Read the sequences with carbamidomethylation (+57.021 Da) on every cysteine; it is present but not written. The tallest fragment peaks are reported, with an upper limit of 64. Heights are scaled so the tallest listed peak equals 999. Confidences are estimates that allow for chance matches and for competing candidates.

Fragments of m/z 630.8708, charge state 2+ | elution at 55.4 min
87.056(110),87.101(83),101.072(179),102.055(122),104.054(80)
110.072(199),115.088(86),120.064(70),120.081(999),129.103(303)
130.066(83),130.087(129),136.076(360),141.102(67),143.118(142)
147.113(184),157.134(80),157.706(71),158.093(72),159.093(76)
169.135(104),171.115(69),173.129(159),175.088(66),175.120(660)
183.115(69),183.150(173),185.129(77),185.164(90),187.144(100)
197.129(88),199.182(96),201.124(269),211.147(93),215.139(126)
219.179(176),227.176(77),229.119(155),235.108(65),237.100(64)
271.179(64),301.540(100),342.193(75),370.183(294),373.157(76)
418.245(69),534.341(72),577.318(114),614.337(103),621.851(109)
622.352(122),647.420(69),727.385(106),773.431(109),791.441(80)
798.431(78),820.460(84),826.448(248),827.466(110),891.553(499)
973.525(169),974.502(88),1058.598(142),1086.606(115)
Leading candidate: (fo)-ANRPFLVFIR
Confidence in the match: 70%
Measured neutral mass: 1259.727 Da
Assigned peaks: 87.056 [immonium N], 120.081 [immonium F], 158.093 [y1-NH3], 175.120 [y1], 271.179 [y2-NH3], 342.193 [a3], 370.183 [b3], 418.245 [y3-NH3], 534.341 [y4], 621.851 [prec-H2O(2+)], 622.352 [prec-NH3(2+)], 647.420 [y5], 727.385 [b6], 826.448 [b7], 891.553 [y7], 973.525 [b8], 1086.606 [b9]

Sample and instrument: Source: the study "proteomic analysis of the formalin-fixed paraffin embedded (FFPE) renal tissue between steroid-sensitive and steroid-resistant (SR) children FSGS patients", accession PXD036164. Sample species: Homo sapiens. The sample: material: kidney biopsy, formalin-fixed paraffin-embedded; clinical group: focal segmental glomerulosclerosis (children). Digestion of the proteins employed trypsin. Mass spectrometer Q Exactive HF, fragmentation HCD.